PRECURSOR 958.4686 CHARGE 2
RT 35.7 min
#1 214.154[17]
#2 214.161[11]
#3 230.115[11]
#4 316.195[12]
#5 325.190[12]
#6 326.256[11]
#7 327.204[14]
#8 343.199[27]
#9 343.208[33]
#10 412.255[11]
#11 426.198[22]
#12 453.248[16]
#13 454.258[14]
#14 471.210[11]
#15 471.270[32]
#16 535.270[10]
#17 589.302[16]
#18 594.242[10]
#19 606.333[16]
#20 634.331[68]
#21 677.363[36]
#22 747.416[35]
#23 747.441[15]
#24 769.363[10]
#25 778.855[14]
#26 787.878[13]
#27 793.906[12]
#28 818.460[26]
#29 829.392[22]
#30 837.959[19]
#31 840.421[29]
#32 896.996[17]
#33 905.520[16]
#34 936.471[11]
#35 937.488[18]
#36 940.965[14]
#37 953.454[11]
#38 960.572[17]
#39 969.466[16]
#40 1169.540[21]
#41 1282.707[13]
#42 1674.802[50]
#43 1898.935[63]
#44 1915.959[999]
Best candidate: (+57.02)-AITQYLAEEYSEKGEK (confidence 40%); something unlisted (confidence 60%)
Precursor neutral mass: 1914.923 Da
Fragment assignments:
#1 214.154[17] "a2"
#2 214.161[11] "?"
#3 230.115[11] "?"
#4 316.195[12] "?"
#5 325.190[12] "b3-H2O"
#6 326.256[11] "?"
#7 327.204[14] "?"
#8 343.199[27] "b3"
#9 343.208[33] "?"
#10 412.255[11] "?"
#11 426.198[22] "?"
#12 453.248[16] "b4-H2O"
#13 454.258[14] "?"
#14 471.210[11] "?"
#15 471.270[32] "b4"
#16 535.270[10] "?"
#17 589.302[16] "?"
#18 594.242[10] "?"
#19 606.333[16] "a5"
#20 634.331[68] "b5"
#21 677.363[36] "y6"
#22 747.416[35] "b6"
#23 747.441[15] "?"
#24 769.363[10] "?"
#25 778.855[14] "y13-NH3²⁺"
#26 787.878[13] "?"
#27 793.906[12] "?"
#28 818.460[26] "b7"
#29 829.392[22] "y14-NH3²⁺"
#30 837.959[19] "?"
#31 840.421[29] "y7"
#32 896.996[17] "?"
#33 905.520[16] "?"
#34 936.471[11] "?"
#35 937.488[18] "?"
#36 940.965[14] "?"
#37 953.454[11] "?"
#38 960.572[17] "?"
#39 969.466[16] "y8"
#40 1169.540[21] "y10"
#41 1282.707[13] "?"
#42 1674.802[50] "y14"
#43 1898.935[63] "?"
#44 1915.959[999] "prec"

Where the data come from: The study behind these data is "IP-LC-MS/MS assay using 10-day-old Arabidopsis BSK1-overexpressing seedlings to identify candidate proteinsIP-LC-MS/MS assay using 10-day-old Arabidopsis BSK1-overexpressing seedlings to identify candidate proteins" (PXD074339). The sample under study is from Arabidopsis thaliana. Experimental condition: material: seedlings; time: 10 days; extract: anti-GFP immunoprecipitation. The peptides result from digestion with trypsin. Peptides were fragmented with CID and the spectra were recorded on timsTOF Pro.